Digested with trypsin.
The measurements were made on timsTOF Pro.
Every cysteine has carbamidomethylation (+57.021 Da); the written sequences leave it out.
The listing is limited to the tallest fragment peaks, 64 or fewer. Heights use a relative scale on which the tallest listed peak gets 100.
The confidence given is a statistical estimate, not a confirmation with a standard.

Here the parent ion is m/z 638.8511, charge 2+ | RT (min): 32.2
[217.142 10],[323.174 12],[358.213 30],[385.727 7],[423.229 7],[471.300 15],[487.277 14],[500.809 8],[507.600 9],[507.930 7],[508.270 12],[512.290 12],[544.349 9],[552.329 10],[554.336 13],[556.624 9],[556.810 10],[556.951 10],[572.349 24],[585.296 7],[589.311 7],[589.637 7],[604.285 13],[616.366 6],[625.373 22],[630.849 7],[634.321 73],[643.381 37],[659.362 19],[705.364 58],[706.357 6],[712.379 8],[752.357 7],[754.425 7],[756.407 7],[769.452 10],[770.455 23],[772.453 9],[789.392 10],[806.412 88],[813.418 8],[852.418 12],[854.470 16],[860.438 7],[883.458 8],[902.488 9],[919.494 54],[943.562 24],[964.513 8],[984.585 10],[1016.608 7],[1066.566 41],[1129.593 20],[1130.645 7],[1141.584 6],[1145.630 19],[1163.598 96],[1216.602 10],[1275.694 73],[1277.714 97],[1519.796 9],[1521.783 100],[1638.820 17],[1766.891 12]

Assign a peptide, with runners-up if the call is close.
LPFITAPNKFE
How sure: 99%
Could also be: none

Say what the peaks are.
358.213 b3, 423.229 y3, 471.300 b4, 544.349 a5, 554.336 b5-H2O, 556.810 b10-NH3++, 572.349 b5, 625.373 b6-H2O, 634.321 y5, 643.381 b6, 705.364 y6, 789.392 y7-NH3, 806.412 y7, 854.470 b8, 919.494 y8, 1066.566 y9, 1163.598 y10

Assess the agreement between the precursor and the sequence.
Compared with the calculated m/z (638.8504), the error amounts to +1.0 ppm.

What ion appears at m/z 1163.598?
That's y10 at m/z 1163.598, in other words the last 10 residues (PFITAPNKFE), charge 1+.

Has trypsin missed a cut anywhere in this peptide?
After K9; 1 in total.